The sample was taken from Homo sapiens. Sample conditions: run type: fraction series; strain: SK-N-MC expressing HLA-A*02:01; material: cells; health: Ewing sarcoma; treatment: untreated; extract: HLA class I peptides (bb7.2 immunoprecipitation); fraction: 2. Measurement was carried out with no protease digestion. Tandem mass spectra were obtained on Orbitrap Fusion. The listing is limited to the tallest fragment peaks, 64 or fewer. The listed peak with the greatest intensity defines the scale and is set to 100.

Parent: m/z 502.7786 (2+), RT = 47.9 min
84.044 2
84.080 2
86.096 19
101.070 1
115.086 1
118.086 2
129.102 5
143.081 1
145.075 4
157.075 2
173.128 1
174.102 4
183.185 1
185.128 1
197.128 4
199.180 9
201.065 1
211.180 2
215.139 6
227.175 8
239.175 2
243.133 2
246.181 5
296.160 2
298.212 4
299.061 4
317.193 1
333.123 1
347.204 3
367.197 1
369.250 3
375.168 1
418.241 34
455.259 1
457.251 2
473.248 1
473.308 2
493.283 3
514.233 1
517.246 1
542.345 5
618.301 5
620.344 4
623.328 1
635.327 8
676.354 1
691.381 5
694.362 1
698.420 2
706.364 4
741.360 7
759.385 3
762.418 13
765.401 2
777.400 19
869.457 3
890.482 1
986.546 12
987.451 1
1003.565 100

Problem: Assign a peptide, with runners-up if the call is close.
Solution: ELAAM(ox)NIKV
How sure: firm

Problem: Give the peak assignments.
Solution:
84.044,immonium E-H2O
84.080,immonium K-NH3
86.096,immonium L/I
118.086,y1
215.139,a2
243.133,b2
246.181,y2
296.160,b3-H2O
333.123,internal AM(ox)N
367.197,b4-H2O
375.168,internal M(ox)NI
473.308,y4
514.233,b5-H2O
620.344,y5
691.381,y6
698.420,y7-CH4SO
741.360,b7-H2O
762.418,y7
869.457,b8-H2O

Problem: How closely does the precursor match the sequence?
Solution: Calc. m/z 502.7759, error +5.4 ppm.

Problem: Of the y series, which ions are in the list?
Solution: y1, y2, y4, y5, y6 and y7.

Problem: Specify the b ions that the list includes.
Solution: b2.

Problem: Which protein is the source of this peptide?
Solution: DNA-directed RNA polymerase I subunit RPA2 (POLR1B, Q9H9Y6), residues 1122 to 1130.